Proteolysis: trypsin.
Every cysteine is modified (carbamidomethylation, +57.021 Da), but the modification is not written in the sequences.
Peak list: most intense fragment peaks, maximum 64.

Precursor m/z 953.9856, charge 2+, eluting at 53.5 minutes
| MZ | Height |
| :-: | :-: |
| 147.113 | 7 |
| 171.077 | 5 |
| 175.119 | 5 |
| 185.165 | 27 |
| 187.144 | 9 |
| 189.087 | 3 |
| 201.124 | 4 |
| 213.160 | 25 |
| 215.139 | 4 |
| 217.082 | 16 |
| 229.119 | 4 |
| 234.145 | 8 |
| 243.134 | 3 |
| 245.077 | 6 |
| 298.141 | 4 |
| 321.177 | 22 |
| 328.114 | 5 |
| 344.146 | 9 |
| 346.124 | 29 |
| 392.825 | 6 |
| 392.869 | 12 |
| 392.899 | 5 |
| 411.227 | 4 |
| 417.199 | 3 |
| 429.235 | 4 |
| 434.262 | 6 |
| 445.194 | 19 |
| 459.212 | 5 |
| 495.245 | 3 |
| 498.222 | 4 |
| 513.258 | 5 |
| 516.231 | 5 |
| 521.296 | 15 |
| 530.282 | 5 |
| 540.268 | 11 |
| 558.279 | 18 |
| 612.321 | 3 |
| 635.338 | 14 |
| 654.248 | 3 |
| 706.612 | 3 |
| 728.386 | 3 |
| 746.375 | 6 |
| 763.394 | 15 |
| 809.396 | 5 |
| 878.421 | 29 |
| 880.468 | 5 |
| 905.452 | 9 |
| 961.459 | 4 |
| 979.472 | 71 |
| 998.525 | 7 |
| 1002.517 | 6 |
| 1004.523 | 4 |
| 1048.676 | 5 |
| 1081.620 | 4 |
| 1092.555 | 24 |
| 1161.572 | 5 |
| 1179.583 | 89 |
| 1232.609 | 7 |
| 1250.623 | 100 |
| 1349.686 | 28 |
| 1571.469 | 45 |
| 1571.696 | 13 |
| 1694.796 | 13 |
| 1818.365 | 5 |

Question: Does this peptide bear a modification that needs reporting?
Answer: No modification to report.

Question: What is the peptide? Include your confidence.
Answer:
#1 LVTDEVASLTDQNSLSSK: 99%

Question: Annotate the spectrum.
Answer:
1250.623 → y12
1179.583 → y11
979.472 → y9
878.421 → y8
346.124 → int. TDE
1349.686 → y13
185.165 → a2
213.160 → b2
1092.555 → y10
321.177 → y3
445.194 → int. VTDE
558.279 → b5
217.082 → int. TD
763.394 → y7
521.296 → y5
635.338 → y6
1694.796 → y16
540.268 → b5-H2O
187.144 → int. LT-CO
344.146 → int. DEV
234.145 → y2
1232.609 → y12-H2O
147.113 → y1
746.375 → y7-NH3
434.262 → y4
245.077 → int. DE
1161.572 → y11-H2O
328.114 → int. TDE-H2O
530.282 → a5
201.124 → int. VT
411.227 → b4-H2O
229.119 → int. EV
429.235 → b4
215.139 → int. LT
961.459 → y9-H2O
189.087 → int. TD-CO
728.386 → b7
417.199 → int. SLTD

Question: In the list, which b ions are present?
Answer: b2, b4, b5 and b7.